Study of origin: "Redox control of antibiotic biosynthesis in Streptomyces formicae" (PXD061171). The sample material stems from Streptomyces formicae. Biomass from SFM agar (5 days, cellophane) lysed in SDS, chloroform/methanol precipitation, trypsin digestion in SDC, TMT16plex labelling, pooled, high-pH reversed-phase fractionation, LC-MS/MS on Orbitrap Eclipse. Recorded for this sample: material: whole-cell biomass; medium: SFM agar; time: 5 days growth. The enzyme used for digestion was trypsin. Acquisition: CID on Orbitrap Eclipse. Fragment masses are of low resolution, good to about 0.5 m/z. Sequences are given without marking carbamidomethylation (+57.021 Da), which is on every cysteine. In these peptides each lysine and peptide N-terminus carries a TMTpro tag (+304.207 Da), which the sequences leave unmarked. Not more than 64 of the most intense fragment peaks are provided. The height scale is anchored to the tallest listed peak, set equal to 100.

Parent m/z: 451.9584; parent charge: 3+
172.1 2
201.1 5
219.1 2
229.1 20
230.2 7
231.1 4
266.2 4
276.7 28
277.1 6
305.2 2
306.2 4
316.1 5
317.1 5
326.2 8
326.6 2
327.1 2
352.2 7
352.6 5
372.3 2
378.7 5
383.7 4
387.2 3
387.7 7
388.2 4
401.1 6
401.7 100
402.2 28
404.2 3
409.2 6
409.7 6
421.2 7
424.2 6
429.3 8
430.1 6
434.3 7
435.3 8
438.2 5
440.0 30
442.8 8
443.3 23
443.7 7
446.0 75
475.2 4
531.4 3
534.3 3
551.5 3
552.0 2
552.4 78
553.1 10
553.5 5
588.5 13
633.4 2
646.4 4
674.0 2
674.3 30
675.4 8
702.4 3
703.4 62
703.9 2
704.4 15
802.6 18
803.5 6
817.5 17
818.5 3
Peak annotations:
| m/z | ion |
|---|---|
| 552.4 | y2 +TK |
| 276.7 | y2++ |
| 326.2 | y3++ +V |
| 404.2 | b1 +V |
| 475.2 | b2 +A |
| 588.5 | b3 +L |
| 703.4 | b4 +D |
| 802.6 | b5 +V |
| 401.7 | b5++ |
| 443.3 | b6-H2O++ |
| 446.0 | p-H2O+++ |
| 803.5 | b5 iso1 |
Best match: VALDVTK
Est. probability: 0.99
Mods: only the fixed ones | Elemental formula: C49[13C]14H110N10[15N]4O17 | Monoisotopic mass: 1352.8524 Da | Precursor mass error: +0.7 ppm | Bond coverage: 5 of 6 | Protein: Zinc metalloproteinase / aureolysin (KY5_6977c, A0A291QKM1) | Residues: 308-314